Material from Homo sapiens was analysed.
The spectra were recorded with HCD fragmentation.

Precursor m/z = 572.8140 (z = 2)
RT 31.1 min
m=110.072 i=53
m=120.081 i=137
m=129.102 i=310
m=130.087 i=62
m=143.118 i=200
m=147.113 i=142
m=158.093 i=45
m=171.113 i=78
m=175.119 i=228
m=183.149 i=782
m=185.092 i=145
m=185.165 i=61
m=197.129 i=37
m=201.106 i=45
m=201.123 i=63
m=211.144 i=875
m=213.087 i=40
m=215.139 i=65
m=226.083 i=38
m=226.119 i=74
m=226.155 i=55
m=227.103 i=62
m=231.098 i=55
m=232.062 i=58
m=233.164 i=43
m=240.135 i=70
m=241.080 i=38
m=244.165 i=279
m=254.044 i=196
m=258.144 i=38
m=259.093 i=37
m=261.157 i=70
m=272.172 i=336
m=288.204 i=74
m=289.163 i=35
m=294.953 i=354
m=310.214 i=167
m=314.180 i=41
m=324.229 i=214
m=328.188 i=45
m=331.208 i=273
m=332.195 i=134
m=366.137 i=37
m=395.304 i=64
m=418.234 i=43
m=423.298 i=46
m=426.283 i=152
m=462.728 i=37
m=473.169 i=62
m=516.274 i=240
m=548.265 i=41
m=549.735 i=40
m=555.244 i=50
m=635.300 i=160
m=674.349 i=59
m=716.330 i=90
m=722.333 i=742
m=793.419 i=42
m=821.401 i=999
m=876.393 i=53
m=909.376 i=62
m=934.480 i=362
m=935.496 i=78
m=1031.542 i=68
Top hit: LPIVSSSEANK (high, 99%)
Modified residues: none; Molecular formula: C49H85N13O18; Precursor error: -0.1 ppm; Bonds covered: 9 of 10; Protein: Gamma-aminobutyric acid receptor subunit alpha-6 (GABRA6, Q16445); Measured neutral mass: 1143.613 Da; Stretches of unproven order: S7-E8
Peak identities: 129.102: y1-H2O | 130.087: y1-NH3 | 147.113: y1 | 183.149: a2 | 211.144: b2 | 261.157: y2 | 310.214: internal-PIV | 314.180: y3-H2O | 324.229: b3 | 332.195: y3 | 395.304: a4 | 423.298: b4 | 516.274: y10(2+) | 548.265: y5 | 635.300: y6 | 722.333: y7 | 821.401: y8 | 934.480: y9 | 1031.542: y10